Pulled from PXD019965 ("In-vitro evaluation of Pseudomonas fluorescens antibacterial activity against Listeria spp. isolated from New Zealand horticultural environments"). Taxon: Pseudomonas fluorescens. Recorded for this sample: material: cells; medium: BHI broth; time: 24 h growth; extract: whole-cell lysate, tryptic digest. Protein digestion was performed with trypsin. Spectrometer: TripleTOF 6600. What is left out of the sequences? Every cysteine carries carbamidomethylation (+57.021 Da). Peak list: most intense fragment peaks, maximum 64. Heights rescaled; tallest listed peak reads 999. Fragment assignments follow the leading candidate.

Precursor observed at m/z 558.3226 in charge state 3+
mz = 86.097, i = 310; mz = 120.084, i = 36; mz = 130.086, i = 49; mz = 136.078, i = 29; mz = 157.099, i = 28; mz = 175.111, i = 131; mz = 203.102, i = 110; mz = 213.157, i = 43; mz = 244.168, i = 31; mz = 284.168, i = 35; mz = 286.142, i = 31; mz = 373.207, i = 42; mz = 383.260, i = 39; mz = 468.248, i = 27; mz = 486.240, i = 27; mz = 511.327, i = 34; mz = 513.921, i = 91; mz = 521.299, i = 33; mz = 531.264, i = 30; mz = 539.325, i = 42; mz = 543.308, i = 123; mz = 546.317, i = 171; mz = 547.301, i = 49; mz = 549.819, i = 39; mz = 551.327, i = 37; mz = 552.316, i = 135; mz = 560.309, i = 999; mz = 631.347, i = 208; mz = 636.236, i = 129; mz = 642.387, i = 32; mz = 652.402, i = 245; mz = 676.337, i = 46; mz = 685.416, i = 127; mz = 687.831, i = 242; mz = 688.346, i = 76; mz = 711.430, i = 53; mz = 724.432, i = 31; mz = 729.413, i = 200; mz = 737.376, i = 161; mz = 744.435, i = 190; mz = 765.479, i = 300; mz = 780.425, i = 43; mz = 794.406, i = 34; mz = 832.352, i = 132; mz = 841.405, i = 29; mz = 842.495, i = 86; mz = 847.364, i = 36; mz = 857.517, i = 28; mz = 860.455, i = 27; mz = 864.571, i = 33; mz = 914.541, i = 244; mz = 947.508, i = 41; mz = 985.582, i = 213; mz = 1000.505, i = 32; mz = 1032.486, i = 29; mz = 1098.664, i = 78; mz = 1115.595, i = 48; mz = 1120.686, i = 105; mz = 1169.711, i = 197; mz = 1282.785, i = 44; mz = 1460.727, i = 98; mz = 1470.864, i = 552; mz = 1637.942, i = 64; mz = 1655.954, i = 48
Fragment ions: 560.309 y5, 631.347 y6, 744.435 y7, 857.517 y8, 914.541 y9, 985.582 y10, 1098.664 y11, 1169.711 y12, 1282.785 y13, 685.416 y14^2, 1470.864 y15, 203.102 b2, 286.142 b3-18, 552.316 prec-18^3, 373.207 int TSIA, 86.097 imm L/I
Assignment: TTTSIALAGLLAEAGKR
Confidence in the match: 99%
Modified residues: none | Elemental formula: C72H129N21O24 | Monoisotopic mass: 1671.9519 Da | Precursor error: -3.6 ppm | Backbone bonds with an ion: 11 of 16